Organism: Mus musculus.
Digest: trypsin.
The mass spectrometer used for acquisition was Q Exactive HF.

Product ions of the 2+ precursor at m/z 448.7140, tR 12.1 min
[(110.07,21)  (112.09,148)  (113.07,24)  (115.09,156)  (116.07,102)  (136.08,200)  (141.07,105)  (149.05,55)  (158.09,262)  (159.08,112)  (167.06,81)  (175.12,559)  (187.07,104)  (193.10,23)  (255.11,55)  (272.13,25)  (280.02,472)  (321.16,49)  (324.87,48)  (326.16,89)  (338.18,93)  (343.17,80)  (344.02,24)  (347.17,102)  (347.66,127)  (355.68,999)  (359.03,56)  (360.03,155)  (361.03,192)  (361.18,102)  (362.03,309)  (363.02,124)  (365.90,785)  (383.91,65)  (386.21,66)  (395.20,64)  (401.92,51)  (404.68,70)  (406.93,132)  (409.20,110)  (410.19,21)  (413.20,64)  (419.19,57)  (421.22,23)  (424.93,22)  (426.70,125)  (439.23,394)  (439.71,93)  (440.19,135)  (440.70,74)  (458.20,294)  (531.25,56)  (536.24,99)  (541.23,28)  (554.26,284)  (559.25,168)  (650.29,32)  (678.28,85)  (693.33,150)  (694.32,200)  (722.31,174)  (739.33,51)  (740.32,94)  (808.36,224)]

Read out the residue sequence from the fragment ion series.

For the precursor at m/z 448.7140 in charge state 2+, the neutral mass is 895.413 Da.

From a start of water plus a proton (19.018), the y ions read from the C-terminal end:
y1 175.12: +156.10 = R
y2 338.18: +163.06 = Y
y3 439.23: +101.05 = T
y4 554.26: +115.03 = D
From the final y ion to the full peptide (MH+): 342.16 = tentatively R + W, order unknown

From the N-terminus, the b series, with one proton (1.007) as its origin:
b? 187.07: +186.06 = tentatively W, or A + D, or E + G, order unknown
b? 343.17: +156.10 = R
b? 458.20: +115.03 = D
b? 559.25: +101.05 = T
b? 722.31: +163.06 = Y
Final b -> MH+ less water: 156.10 = R

Partial sequence: <186.06>RDTYR.

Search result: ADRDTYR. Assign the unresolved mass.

Gap 186.06 -> AD (186.064)
The peptide's calculated mass is 895.415 Da.

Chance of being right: 0.99
Peak assignments: R-NH3 immonium (112.09), Y immonium (136.08), y1-NH3 (158.09), a2 (159.08), y1 (175.12), b2 (187.07), int(DR) (272.13), y2-NH3 (321.16), y2 (338.18), b3 (343.17), y5-NH3++ (347.17), y5++ (355.68), y6-NH3++ (404.68), y6++ (413.20), y3-H2O (421.22), y3 (439.23), parent-H2O++ (439.71), b4 (458.20), a5 (531.25), y4-H2O (536.24), b5-H2O (541.23), y4 (554.26), b5 (559.25), y5-NH3 (693.33), a6 (694.32), b6 (722.31), y6-NH3 (808.36)